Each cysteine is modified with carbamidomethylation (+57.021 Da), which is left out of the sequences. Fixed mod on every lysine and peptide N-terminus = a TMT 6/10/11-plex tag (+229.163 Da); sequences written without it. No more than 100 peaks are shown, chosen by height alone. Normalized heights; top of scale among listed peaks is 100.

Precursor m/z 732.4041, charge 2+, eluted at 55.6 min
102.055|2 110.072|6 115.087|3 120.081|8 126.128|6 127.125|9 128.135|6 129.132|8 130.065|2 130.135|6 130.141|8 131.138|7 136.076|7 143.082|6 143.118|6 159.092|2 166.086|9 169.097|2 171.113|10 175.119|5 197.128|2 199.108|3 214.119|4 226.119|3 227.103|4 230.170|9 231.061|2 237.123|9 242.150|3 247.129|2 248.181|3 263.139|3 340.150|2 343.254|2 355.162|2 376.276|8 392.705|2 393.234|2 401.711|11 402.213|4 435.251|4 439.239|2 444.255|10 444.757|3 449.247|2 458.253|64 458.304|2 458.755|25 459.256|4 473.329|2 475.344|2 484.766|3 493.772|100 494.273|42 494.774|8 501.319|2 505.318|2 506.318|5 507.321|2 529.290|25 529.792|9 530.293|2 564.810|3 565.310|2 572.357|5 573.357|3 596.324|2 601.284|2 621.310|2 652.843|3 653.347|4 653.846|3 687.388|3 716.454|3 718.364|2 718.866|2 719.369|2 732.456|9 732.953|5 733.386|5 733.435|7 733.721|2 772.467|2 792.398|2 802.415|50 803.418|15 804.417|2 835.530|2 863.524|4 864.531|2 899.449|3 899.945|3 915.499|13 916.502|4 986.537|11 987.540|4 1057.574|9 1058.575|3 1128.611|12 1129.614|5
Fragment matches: imm(F) at 120.081, reporter at 126.128, reporter at 127.125, reporter at 128.135, reporter at 129.132, reporter at 130.135, reporter at 130.141, reporter at 131.138, y1 at 166.086, internal AAA at 214.119, intact tag at 230.170, y2 at 237.123, internal AAV at 242.150, b1 at 343.254, a3 at 473.329, b3 at 501.319, b4 at 572.357, b4 isotope at 573.357, b5 at 687.388, b6 at 802.415, b6 isotope at 803.418, b6 2nd isotope at 804.417, b7 at 915.499, b7 isotope at 916.502, b8 at 986.537, b8 isotope at 987.540, b9 at 1057.574, b9 isotope at 1058.575, b10 at 1128.611, b10 isotope at 1129.614
Ranking:
#1 LGTADDIAAAVAF [0.99]
Modifications: only the fixed ones | Calculated mass: 1462.7870 Da | Mass error: +4.5 ppm | Intensity explained: 33% | Bonds covered: 11 of 12 | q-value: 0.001 | Neutral mass: 1462.794 Da | Residues the ladder does not order: G2-T3

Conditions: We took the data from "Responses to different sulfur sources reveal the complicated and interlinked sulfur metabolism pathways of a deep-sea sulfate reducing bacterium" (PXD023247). Taxonomy: Oceanidesulfovibrio marinus. Experimental condition: run type: fraction series; strain: CS1; material: cells. Digestion: trypsin. Instrument: Q Exactive Plus, HCD.